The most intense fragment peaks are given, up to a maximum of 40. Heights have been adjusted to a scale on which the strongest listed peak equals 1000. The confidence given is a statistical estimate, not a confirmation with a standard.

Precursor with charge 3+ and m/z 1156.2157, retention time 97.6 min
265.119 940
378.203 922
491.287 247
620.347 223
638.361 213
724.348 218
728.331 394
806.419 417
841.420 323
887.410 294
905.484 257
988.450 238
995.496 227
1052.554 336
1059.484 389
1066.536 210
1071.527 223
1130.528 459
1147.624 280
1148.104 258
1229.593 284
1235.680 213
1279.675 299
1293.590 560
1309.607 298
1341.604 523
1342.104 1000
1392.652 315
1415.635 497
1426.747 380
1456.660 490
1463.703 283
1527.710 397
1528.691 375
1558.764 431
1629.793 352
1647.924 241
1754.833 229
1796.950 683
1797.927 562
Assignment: TYLLFFPNDEVMNQNLAYYAAM[+15.9949]LGEEHTR
Estimated confidence: near certain
Modified residues: oxidation on M22; Calculated monoisotopic mass: 3465.6010 Da; Cleavages seen: 14 of 28; Taxon: Homo sapiens
Annotated peaks: y23++ 13C 1342.104, b2 265.119, b3 378.203, y11 1293.590, y23++ 1341.604, y12 1456.660, y10 1130.528, y13 1527.710, y6 728.331, y9 1059.484, y7 841.420, y12-CH4SO 1392.652, y23-CH4SO++ 1309.607, y11-CH4SO 1229.593, y13-CH4SO 1463.703, b4 491.287, y8 988.450, y15 1754.833, y9-CH4SO 995.496, b5-H2O 620.347, b5 638.361, y10-CH4SO 1066.536

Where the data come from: This one is from Homo sapiens. Sample details: material: anti-Flag immunoprecipitate from whole-cell lysate; extract: Flag affinity pull-down, SDS-PAGE gel bands. The enzyme used for digestion was trypsin. Data were collected with HCD fragmentation on Q Exactive HF.